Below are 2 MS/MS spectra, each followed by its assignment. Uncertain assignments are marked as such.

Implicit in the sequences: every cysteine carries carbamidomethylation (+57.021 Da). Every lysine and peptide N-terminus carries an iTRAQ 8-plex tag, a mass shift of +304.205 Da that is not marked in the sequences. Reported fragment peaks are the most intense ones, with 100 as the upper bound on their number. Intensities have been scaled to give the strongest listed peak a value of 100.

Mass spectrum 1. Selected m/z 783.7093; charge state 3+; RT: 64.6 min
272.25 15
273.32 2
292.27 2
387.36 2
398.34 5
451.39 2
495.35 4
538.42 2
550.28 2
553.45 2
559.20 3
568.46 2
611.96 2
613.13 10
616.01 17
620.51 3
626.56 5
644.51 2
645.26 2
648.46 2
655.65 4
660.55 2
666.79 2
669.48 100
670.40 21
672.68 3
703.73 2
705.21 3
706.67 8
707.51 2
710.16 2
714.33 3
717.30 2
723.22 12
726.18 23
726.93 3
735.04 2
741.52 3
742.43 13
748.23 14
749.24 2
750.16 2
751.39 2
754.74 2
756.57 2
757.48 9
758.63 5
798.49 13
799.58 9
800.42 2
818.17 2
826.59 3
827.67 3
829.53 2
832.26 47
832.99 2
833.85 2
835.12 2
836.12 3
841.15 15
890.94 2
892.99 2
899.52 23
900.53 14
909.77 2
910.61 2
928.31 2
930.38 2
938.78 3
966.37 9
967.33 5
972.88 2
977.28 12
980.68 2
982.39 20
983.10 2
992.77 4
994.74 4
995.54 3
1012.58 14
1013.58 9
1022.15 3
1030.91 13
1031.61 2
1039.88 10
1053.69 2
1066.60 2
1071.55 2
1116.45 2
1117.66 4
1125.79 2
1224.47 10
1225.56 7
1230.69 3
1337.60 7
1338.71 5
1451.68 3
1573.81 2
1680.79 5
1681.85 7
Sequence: TM[+31.9898]GFCYQILTEPNADPR (80%)
Fragment ions: y2 at 272.25, y3 at 387.36, b7(2+) at 613.13, b8-H2O(2+) at 660.55, y6 or b8(2+) at 669.48, b9(2+) at 726.18, y7 at 798.49, b11-H2O(2+) at 832.26, b11(2+) at 841.15, y8 at 899.52, y8 13C at 900.53, b14(2+) at 982.39, y9 at 1012.58, y9 13C at 1013.58, b15(2+) at 1039.88, y10 at 1125.79, b7 at 1224.47, b7 13C at 1225.56, b8 at 1337.60, b8 13C at 1338.71, b11 at 1680.79

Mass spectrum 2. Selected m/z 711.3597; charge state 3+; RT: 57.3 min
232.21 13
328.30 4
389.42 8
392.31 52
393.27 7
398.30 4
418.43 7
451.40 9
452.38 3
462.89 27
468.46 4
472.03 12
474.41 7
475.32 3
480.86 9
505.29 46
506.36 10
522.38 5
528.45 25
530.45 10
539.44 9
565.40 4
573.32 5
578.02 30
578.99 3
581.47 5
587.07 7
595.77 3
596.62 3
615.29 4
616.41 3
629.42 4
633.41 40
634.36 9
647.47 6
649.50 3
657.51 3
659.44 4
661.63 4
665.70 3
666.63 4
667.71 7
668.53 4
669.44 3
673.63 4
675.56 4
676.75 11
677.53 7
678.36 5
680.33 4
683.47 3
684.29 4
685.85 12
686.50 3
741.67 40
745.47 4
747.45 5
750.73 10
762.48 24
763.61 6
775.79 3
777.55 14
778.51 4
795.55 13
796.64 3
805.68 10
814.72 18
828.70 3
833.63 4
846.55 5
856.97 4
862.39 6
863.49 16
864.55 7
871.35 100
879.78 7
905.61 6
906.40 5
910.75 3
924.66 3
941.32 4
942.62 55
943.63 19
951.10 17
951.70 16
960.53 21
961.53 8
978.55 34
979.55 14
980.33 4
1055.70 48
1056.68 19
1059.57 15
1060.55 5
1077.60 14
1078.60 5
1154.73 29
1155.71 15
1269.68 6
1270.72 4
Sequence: LM[+15.9949]ETFIVDTEQICGR (75%); else LMETYIVDTEQICGR (20%)
The fragments do not clearly separate these candidates.
Fragment ions, taking the likeliest candidate: y2 at 232.21, y3 at 392.31, y3 13C at 393.27, b1 at 418.43, b5(2+) at 472.03, y8-H2O(2+) at 480.86, y4 at 505.29, y4 13C at 506.36, b6(2+) at 528.45, y9-H2O(2+) at 530.45, y9(2+) at 539.44, b2 at 565.40, b7(2+) at 578.02, y5 at 633.41, y5 13C at 634.36, b9(2+) at 685.85, b10-H2O(2+) at 741.67, y6-NH3 at 745.47, b10(2+) at 750.73, y6 at 762.48, y6 13C at 763.61, b4-H2O at 777.55, b4-H2O 13C at 778.51, b4 at 795.55, b4 13C at 796.64, b11-H2O(2+) at 805.68, b11(2+) at 814.72, y7 at 863.49, y7 13C at 864.55, b12(2+) at 871.35, b5 at 942.62, b5 13C at 943.63, b13(2+) at 951.10, y8-H2O at 960.53, y8-H2O 13C at 961.53, y8 at 978.55, b6 at 1055.70, b6 13C at 1056.68, y9-H2O at 1059.57, y9 at 1077.60, y9 13C at 1078.60, b7 at 1154.73, b7 13C at 1155.71, b8 at 1269.68, b8 13C at 1270.72

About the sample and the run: The sample was sourced from Rattus rattus. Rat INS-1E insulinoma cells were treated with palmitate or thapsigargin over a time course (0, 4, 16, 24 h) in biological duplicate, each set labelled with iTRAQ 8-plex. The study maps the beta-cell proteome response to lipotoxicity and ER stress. Digested with trypsin. Which instrument and fragmentation? LTQ Orbitrap Velos and CID. The fragment scans are low resolution (about ±0.5 m/z).